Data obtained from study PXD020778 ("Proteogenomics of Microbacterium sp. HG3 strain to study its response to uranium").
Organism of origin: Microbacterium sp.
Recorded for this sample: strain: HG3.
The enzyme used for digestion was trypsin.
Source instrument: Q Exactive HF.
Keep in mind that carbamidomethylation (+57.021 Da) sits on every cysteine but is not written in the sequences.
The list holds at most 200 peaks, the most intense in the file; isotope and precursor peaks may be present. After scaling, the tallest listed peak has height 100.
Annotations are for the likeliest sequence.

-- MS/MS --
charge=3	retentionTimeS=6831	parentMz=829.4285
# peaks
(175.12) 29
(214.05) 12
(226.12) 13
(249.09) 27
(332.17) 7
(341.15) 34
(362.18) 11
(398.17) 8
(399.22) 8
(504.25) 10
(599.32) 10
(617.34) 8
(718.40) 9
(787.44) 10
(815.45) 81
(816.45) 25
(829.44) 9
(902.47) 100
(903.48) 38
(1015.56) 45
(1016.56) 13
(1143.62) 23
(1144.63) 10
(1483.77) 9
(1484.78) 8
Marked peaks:
- 902.47: b9+
- 815.45: y7+
- 1015.56: y9+
- 903.48: b9+ 13C
- 341.15: int(PGAD)
- 175.12: y1+
- 249.09: b2+
- 816.45: y7+ 13C
- 1143.62: y11+
- 226.12: int(PGA)
- 1016.56: y9+ 13C
- 362.18: b3+
- 787.44: b8+
- 599.32: b6-H2O+
- 504.25: b5+
- 1483.77: y15+
- 718.40: y6+
- 398.17: int(PGADG)
- 617.34: b6+
- 1484.78: y15+ 13C
- 399.22: y7-H2O++
- 332.17: int(M(+15.99)LA)
Plausible peptides:
#1 TM(+15.99)LAALGLDTPGADGALSPVEALMR | high, 99%
Molecular formula: C106H180N28O36S2
Bond coverage: 12 of 24
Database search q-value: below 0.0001
Residues the ladder does not order: T1-M2, G7-L8, P11-D14, G15-A16, L17-S18, V20-M24